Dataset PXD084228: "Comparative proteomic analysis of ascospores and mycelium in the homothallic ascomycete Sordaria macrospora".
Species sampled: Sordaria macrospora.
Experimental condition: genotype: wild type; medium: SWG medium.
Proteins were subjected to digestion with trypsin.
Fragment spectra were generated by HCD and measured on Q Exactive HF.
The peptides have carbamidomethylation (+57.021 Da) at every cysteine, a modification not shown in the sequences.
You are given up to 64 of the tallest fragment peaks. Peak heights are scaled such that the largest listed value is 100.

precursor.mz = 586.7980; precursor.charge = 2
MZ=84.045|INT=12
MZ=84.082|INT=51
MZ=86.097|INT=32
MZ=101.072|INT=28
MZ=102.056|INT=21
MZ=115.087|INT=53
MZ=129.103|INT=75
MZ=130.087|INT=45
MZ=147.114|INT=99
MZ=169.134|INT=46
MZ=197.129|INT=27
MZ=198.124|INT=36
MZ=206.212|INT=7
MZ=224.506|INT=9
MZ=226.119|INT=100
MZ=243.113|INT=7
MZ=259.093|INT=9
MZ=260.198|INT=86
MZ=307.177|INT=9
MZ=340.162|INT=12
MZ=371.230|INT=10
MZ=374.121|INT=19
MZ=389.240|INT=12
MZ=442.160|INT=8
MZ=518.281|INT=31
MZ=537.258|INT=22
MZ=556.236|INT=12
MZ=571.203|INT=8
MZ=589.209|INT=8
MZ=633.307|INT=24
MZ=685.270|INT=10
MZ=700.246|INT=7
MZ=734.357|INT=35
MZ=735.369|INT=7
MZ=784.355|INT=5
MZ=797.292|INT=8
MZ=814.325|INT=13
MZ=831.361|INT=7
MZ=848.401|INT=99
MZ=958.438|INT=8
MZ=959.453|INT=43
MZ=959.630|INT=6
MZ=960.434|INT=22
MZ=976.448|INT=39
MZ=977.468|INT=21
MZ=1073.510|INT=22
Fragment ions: E-H2O immonium 84.05 | K-NH3 immonium 84.08 | L/I immonium 86.10 | Q immonium 101.07 | E immonium 102.06 | y1-H2O 129.10 | y1-NH3 130.09 | y1 147.11 | a2 169.13 | b2 197.13 | internal-PQ-CO 198.12 | internal-PQ 226.12 | internal-EE 259.09 | y2 260.20 | b3-H2O 307.18 | internal-PQN 340.16 | y3-H2O 371.23 | internal-DEE 374.12 | y3 389.24 | y4 518.28 | y9^2 537.26 | internal-PQNTD 556.24 | y5 633.31 | y6 734.36 | b7 784.36 | y7 848.40 | y8-H2O 958.44 | y8 976.45 | y9 1073.51
Sequence: VPQNTDEELK
Certainty: 0.99
Molecular formula: C49H81N13O20; Theoretical neutral mass: 1171.5721 Da; Explained intensity: 81%; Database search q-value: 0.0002; Protein's organism: Sordaria macrospora; Measured neutral mass: 1171.581 Da; Residues the ladder does not order: none